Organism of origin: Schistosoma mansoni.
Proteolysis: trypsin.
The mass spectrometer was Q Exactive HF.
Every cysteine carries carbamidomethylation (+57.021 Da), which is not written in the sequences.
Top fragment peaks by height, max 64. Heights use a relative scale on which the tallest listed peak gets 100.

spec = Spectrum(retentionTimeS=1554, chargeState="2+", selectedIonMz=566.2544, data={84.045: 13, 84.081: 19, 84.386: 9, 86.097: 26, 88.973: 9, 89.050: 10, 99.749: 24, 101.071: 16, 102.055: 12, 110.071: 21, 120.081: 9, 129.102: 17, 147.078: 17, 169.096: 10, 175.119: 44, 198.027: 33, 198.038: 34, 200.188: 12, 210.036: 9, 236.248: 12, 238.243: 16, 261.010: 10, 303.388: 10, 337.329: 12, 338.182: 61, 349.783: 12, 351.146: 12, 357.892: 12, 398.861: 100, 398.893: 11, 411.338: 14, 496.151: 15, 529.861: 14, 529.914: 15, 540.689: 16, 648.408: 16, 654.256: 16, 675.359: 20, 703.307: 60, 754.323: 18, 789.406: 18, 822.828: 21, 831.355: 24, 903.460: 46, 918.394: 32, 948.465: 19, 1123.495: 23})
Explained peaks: y1 +R at 175.119; y2 +Y at 338.182; y5 +SYD at 703.307; y6 +Q at 831.355; y7 +S at 918.394; imm(Q-NH3) at 84.045; imm(Q) at 101.071
Peptide candidates:
  VNSQSYDYR - 0.99
PTMs: none | Elemental formula: C48H70N14O18 | Calculated mass: 1130.4993 Da | Intensity explained: 25% | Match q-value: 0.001 | Protein: Glycosylphosphatidylinositol anchor attachment 1 protein (A0A5K4FGA5) | Species: Schistosoma mansoni | Neutral mass: 1130.494 Da